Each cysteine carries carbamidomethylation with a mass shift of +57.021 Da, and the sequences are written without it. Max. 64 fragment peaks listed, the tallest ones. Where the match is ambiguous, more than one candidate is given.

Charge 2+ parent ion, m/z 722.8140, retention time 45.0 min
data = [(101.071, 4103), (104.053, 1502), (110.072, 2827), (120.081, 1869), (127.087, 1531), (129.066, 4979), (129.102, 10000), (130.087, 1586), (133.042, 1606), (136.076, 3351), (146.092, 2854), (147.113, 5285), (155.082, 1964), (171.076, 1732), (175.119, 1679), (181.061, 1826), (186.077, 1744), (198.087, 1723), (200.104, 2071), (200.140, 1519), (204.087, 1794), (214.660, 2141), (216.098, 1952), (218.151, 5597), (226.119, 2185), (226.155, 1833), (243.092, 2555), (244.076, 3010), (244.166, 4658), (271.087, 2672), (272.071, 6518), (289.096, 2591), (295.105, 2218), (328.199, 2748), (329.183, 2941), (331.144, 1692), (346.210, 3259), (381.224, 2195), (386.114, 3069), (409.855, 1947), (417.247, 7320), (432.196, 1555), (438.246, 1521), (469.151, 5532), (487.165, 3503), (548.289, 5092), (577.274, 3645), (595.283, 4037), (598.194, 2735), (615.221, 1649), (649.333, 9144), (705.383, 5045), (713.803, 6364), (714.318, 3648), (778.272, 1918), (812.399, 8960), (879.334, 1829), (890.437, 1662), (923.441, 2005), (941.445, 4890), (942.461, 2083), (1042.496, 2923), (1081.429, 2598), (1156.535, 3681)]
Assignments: 147.113: y1+ +K | 218.151: y2+ +A | 346.210: y3+ +Q | 417.247: y4+ +A | 548.289: y5+ +M | 649.333: y6+ +T | 812.399: y7+ +Y | 941.445: y8+ +E | 1042.496: y9+ +T | 1156.535: y10+ +N | 289.096: b2+ +QC | 129.102: y1-H2O+ | 130.087: y1-NH3+ | 200.140: y2-H2O+ | 328.199: y3-H2O+ | 329.183: y3-NH3+ | 923.441: y8-H2O+ | 271.087: b2-H2O+ | 272.071: b2-NH3+ | 386.114: b3-NH3+ | 487.165: b4-NH3+ | 615.221: b5-H2O+ | 879.334: b7-H2O+ | 101.071: a1+ | 713.803: prec-H2O++ | 198.087: int. NT-H2O | 200.104: int. AQ | 216.098: int. NT | 331.144: int. MAQ | 432.196: int. TMAQ | 104.053: M immonium | 133.042: C(cam) immonium | 136.076: Y immonium
Putative IDs:
1. QCNTEYTMAQAK (near certain, 99%)
PTMs: only the fixed ones | Chemical formula: C58H93N17O22S2 | Bond coverage: 10 of 11 | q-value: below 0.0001 | Neutral mass: 1443.613 Da | Stretches of unproven order: Q1-C2

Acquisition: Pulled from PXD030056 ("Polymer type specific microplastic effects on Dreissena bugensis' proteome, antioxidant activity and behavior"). Sample from Dreissena rostriformis bugensis. The sample: material: digestive gland. The protease used was trypsin. The spectra were recorded on Q Exactive HF-X.